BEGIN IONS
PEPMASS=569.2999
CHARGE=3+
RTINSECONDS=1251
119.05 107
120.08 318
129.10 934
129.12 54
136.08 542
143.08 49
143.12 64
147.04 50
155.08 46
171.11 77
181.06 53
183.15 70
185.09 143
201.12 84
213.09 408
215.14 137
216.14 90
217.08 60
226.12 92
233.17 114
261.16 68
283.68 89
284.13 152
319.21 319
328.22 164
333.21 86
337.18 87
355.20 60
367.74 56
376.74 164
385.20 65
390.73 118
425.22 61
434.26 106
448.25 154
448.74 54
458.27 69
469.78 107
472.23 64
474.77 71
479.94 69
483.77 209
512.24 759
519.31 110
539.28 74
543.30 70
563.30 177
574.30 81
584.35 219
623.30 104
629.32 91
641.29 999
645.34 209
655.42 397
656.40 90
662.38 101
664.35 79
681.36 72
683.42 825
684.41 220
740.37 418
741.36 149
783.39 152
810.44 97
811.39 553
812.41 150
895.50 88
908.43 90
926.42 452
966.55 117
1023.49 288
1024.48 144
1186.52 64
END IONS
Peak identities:
512.24  y4
641.29  y5 +E
740.37  y6 +V
811.39  y7 +A
926.42  y8 +D
1023.49  y9 +P
584.35  b5
683.42  b6 +V
390.73  b7^2+ +P
895.50  b8 +D
448.25  b8^2+
966.55  b9 +A
483.77  b9^2+
908.43  y8-18
283.68  b5-18^2+
333.21  b6-18^2+
474.77  b9-18^2+
201.12  a2
655.42  a6
563.30  prec-18^3+
171.11  internal AV
185.09  internal PD-28
213.09  internal PD
284.13  internal PDA
136.08  imm Y
ID: EVRKAVPDAVESRYS - 0.99
PTMs: none
Elemental formula: C73H120N22O25
Theoretical neutral mass: 1704.8795 Da
Precursor error: -1.0 ppm
Protein: Platelet endothelial cell adhesion molecule (PECAM1, P16284)
Protein positions: 715-729
Organism: Homo sapiens
Measured neutral mass: 1704.878 Da
Order not shown by the fragments: E1-A5, S12-S15

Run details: The sample was sourced from Homo sapiens. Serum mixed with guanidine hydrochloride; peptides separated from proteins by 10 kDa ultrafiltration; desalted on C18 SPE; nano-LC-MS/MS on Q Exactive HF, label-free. Conditions of this sample: material: blood serum; clinical group: healthy; extract: endogenous peptides (below 10 kDa ultrafiltrate, C18 desalted). Digestion enzyme: none used. The peptides were measured on Q Exactive HF.